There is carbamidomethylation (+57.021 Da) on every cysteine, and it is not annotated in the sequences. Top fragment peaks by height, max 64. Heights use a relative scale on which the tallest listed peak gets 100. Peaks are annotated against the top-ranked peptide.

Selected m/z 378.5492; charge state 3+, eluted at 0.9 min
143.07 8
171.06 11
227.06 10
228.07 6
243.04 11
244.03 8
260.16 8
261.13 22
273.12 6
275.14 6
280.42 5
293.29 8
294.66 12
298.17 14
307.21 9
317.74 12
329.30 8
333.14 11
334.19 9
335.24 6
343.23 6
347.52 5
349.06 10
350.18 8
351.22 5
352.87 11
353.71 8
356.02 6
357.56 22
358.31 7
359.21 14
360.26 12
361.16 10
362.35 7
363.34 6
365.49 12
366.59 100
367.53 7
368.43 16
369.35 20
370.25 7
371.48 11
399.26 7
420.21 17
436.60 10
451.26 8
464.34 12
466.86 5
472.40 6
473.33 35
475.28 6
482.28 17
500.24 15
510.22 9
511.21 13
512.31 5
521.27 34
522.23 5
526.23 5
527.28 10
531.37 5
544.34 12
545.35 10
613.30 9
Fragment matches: 420.21 -> y(4), 521.27 -> y(5), 261.13 -> y(5)²⁺, 317.74 -> y(6)²⁺, 368.43 -> y(7)²⁺, 171.06 -> b(2), 500.24 -> b(5), 613.30 -> b(6), 307.21 -> b(6)²⁺, 473.33 -> y(9)-H2O²⁺, 143.07 -> a(2), 482.28 -> y(9)²⁺ or b(5)-H2O, 522.23 -> y(5) isotope
Sequence: GLDITITTTAK
Estimated confidence: 99%
Modified residues: none
Mass error: -7.2 ppm
Matched intensity: 28%
Cleavages seen: 5 of 10
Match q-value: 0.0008

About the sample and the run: Protease used: trypsin. Acquisition instrument: LTQ Orbitrap Velos. Fragment masses are of low resolution, good to about 0.5 m/z.